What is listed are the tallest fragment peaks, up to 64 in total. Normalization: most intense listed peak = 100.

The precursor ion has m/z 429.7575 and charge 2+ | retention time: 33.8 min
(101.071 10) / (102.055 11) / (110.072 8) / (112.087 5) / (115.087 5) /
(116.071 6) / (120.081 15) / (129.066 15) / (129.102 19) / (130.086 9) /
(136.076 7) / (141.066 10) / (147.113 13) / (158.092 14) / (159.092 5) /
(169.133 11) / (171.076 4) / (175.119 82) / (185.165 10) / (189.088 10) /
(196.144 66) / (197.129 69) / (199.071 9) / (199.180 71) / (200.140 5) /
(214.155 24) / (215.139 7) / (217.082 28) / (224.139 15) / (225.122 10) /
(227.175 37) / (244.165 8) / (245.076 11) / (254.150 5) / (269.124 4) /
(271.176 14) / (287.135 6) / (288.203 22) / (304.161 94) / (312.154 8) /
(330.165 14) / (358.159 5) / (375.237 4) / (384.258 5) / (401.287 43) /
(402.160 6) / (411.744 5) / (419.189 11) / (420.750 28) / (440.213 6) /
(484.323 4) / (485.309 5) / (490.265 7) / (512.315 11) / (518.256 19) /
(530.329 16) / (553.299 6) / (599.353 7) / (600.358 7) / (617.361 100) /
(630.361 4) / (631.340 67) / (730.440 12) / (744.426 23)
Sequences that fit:
  QLSELLR | 98%
Formula: C37H67N11O12
Calculated mass: 857.4971 Da
Observed mass: 857.500 Da
Stretches of unproven order: none
Peak identities: 617.36 [y5], 175.12 [y1], 401.29 [y3], 420.75 [prec-18^2+], 214.16 [a2], 288.20 [y2], 530.33 [y4], 224.14 [b2-18], 158.09 [y1-17], 330.17 [int LSE], 271.18 [y2-17], 730.44 [y6], 102.06 [immonium E], 512.32 [y4-18], 101.07 [a1], 225.12 [b2-17], 312.15 [b3-17], 599.35 [y5-18], 440.21 [b4-18], 553.30 [b5-18], 112.09 [immonium R-17], 384.26 [y3-17]

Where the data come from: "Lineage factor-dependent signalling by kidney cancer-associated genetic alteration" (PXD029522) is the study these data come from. Sample organism: Homo sapiens. Conditions of this sample: material: cells; health: clear cell renal cell carcinoma; treatment: anti-PAX8 pull-down. Digestion of the proteins employed trypsin. Which instrument and fragmentation? Q Exactive and HCD.